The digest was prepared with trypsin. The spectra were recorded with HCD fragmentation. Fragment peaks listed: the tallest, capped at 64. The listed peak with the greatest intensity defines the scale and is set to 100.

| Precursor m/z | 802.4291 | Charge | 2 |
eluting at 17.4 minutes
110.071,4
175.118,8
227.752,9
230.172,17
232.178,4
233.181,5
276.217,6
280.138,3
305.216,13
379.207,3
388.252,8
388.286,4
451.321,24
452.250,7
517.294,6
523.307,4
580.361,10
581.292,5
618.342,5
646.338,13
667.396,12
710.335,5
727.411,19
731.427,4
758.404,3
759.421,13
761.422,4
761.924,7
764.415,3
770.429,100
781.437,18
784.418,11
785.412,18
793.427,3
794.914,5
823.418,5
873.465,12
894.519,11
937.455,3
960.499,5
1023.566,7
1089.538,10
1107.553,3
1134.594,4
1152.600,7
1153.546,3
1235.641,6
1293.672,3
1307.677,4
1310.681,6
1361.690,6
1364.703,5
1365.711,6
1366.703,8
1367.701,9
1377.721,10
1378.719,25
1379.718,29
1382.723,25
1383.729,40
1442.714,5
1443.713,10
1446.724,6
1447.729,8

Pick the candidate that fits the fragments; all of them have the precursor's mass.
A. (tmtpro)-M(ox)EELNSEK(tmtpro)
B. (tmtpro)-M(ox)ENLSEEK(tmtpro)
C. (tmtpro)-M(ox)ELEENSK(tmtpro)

A
In terms of matched b and y ions, the counts are 13 for A, 7 for B and 8 for C.

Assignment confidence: 0.99
Marked peaks: {"y1 +K(tmtpro)": 451.32, "y2 +E": 580.36, "y3 +S": 667.40, "y4 +N": 781.44, "y5 +L": 894.52, "y6 +E": 1023.57, "y7 +E": 1152.60, "b1 +(tmtpro)-M(ox)": 452.25, "b2 +E": 581.29, "b3 +E": 710.34, "b4 +L": 823.42, "b5 +N": 937.46, "b7 +SE": 1153.55, "y4-NH3": 764.42, "y7-H2O": 1134.59, "b2-CH4SO": 517.29, "b3-CH4SO": 646.34, "b4-CH4SO": 759.42, "b5-CH4SO": 873.47, "b6-CH4SO": 960.50, "b7-CH4SO": 1089.54, "precursor-CH4SO++": 770.43, "precursor-H2O++": 793.43, "cleaved tag": 305.22}